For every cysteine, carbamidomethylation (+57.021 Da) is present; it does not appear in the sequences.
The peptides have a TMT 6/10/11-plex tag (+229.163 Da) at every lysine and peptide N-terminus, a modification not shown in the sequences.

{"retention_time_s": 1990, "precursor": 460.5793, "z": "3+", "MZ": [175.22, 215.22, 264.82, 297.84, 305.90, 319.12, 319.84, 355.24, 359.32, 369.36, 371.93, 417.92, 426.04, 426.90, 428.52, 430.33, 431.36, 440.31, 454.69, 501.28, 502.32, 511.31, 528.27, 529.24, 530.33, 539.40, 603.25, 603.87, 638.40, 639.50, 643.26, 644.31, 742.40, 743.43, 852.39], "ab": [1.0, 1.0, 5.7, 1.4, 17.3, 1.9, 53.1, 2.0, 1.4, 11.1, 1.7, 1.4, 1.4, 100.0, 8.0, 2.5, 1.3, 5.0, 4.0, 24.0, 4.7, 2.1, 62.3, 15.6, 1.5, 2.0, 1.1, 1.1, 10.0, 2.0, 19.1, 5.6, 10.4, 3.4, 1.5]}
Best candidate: EAAHVDPQQR
Posterior probability: 99%
Modified residues: only the fixed ones; Elemental formula: C55[13C]4H95N18[15N]O19; Precursor mass error: +0.3 ppm; Explained intensity: 86%; Cleavages seen: 5 of 9; Source protein: Highly reducing polyketide synthase sdnO (PAPYR_8743, A0ABQ8UFG9); Protein positions: 132-141
Annotated peaks:
426.90,b6++
528.27,y4
319.84,b4++
501.28,b3
643.26,y5
529.24,y4 M+1
369.36,b5++
742.40,y6
638.40,b4
264.82,y4++
644.31,y5 M+1
440.31,y7++
454.69,p-H2O+++
743.43,y6 M+1
430.33,b2
639.50,b4 M+1

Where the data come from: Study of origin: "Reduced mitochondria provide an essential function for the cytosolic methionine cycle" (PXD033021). The sample under study is from Paratrimastix pyriformis. Sample conditions: material: cells; tmt channels: differential centrifugation subcellular fractions (LOPIT). Proteolysis was carried out with trypsin. Run on Orbitrap Fusion, fragmented with CID. Fragment masses are of low resolution, good to about 0.5 m/z.